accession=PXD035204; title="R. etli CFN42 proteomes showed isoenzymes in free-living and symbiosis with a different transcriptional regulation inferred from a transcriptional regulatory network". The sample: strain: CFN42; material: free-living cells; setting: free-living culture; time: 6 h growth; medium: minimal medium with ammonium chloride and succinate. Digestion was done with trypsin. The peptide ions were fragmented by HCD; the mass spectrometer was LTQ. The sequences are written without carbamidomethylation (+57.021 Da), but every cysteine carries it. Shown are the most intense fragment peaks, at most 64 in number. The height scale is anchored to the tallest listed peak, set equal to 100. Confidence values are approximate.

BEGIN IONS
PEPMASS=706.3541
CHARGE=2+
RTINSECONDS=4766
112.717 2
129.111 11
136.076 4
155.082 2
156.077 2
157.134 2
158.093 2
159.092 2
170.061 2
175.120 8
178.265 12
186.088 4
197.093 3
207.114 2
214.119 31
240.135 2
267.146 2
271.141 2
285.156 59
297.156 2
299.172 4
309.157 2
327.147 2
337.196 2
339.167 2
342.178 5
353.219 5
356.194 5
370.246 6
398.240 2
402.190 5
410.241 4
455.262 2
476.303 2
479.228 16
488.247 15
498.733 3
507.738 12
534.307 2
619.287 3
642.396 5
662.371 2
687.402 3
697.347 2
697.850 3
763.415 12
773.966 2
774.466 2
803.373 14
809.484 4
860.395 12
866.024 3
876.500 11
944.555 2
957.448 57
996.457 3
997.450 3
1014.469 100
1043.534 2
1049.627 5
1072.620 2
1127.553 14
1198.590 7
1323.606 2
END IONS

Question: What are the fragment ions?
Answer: y1 175.120; y4 488.247; y5 619.287; y7 803.373; y7++ 402.190; y8 860.395; y9 957.448; y9++ 479.228; y10 1014.469; y10++ 507.738; y11 1127.553; y12 1198.590; b2 214.119; b3 285.156; b4 398.240; b5 455.262; y1-NH3 158.093; y10-H2O 996.457; y10-NH3 997.450; y10-H2O++ 498.733; b2-NH3 197.093; b3-H2O 267.146; b6-H2O 534.307; a4 370.246; precursor-H2O++ 697.347; internal GP 155.082; internal NA 186.088; internal NAI 299.172; internal GPGP 309.157; internal PGPS 339.167; internal NAIG 356.194; precursor-H2O++ 13C 697.850

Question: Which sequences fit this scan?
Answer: VNAIGPGPSMPSER
ID confidence: almost certain
Alternatives: -

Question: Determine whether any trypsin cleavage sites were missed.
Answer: Missed sites: 0.

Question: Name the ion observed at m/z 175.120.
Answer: The peak at m/z 175.120 is assigned to y1, which represents the last residue (R), charge 1+.

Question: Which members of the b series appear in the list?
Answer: b2, b3, b4 and b5.